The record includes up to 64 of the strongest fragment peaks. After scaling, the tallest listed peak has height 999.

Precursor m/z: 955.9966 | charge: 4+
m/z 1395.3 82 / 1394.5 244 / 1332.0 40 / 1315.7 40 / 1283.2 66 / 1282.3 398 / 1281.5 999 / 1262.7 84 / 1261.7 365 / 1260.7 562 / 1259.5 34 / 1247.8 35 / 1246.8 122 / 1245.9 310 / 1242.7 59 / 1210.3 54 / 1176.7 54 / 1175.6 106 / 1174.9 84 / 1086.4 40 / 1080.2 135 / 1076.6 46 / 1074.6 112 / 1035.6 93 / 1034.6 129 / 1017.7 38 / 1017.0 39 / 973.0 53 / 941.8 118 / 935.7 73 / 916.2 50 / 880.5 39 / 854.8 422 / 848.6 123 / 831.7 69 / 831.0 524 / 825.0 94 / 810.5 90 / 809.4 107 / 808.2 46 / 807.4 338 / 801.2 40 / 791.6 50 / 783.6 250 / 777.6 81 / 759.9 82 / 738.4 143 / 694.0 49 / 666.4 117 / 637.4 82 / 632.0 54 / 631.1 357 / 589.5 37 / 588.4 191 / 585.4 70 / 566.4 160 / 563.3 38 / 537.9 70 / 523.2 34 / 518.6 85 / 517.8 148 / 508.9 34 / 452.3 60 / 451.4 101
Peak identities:
  451.4 y1
  566.4 y2
  637.4 y3
  738.4 y4
  809.4 y5
  880.5 y6
  1034.6 y8
  517.8 y8(2+)
  1260.7 y10
  631.1 y10(2+)
  666.4 y11(2+)
  563.3 b2
  1175.6 b10
  588.4 b10(2+)
  1174.9 b19(2+)
  1210.3 b20(2+)
  1245.9 b21(2+)
  1281.5 b22(2+)
  1394.5 b24(2+)
  1242.7 y10-18
  1074.6 b9 or b17(2+)
  1035.6 y8 M+1
  1176.7 b10 M+1
  1261.7 y10 M+1
Best hit: [TMTpro]-EEPASGGAATPAAADK[TMTpro]DEAAAAPEPGAATADK[TMTpro]
Probability: 0.90
Modifications: a TMTpro tag on the N-terminus, a TMTpro tag on K16 and a TMTpro tag on K32
Backbone bonds with an ion: 13 of 31
Protein: Myristoylated alanine-rich C-kinase substrate (Marcks, P30009)
Location: 70-101
Organism: Rattus norvegicus
Residues the ladder does not order: E1-E2, P3-T10, P11-A19, P23-E24, P25-G26

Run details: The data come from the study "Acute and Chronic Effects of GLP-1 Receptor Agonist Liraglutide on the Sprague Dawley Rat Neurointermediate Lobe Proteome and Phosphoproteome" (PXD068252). Sample: Rattus norvegicus. Digestion: trypsin. The instrument was Orbitrap Fusion Lumos, and the fragmentation method was CID. MS2 resolution: low (0.5 m/z tolerance).